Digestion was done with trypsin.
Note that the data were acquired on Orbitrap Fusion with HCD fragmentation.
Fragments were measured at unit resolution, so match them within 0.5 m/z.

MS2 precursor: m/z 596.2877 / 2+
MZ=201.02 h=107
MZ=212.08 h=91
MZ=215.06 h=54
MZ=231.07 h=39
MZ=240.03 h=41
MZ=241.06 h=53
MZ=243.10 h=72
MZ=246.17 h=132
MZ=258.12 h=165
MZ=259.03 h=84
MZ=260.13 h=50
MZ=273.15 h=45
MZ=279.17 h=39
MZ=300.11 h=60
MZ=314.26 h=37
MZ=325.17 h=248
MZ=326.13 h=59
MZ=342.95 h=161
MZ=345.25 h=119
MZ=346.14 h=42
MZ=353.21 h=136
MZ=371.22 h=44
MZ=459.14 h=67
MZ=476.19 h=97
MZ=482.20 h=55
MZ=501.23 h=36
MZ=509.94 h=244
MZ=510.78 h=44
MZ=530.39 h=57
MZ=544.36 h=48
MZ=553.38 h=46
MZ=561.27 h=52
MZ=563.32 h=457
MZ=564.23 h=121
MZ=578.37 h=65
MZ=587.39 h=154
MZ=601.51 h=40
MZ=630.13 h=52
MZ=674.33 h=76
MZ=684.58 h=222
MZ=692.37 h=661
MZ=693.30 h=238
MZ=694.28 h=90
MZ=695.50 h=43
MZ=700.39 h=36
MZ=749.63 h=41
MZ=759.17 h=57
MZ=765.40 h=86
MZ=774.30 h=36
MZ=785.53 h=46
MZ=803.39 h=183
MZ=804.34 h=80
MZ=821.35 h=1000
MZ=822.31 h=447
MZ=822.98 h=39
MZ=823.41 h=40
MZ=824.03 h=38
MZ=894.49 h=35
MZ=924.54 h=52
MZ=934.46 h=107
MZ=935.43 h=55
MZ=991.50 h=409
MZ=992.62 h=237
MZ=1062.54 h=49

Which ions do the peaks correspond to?
246.17 is y2 +AR, 345.25 is y3 +V, 476.19 is y4 +M, 563.32 is y5 +S, 692.37 is y6 +E, 821.35 is y7 +E, 934.46 is y8 +L, 991.50 is y9 +G, 1062.54 is y10 +A, 201.02 is b2 +EA, 258.12 is b3 +G, 371.22 is b4 +L, 674.33 is y6-H2O, 803.39 is y7-H2O, 240.03 is b3-H2O, 353.21 is b4-H2O, 482.20 is b5-H2O, 587.39 is parent-H2O^2, 564.23 is y5 13C, 693.30 is y6 13C, 822.31 is y7 13C, 935.43 is y8 13C, 992.62 is y9 13C

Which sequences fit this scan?
EAGLEESMVAR
ID confidence: 99%

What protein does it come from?
Delta-1-pyrroline-5-carboxylate synthase A (P5CSA, P54887), residues 348 to 358; it is shared, with other genes numbering 3.

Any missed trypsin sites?
Missed sites: 0.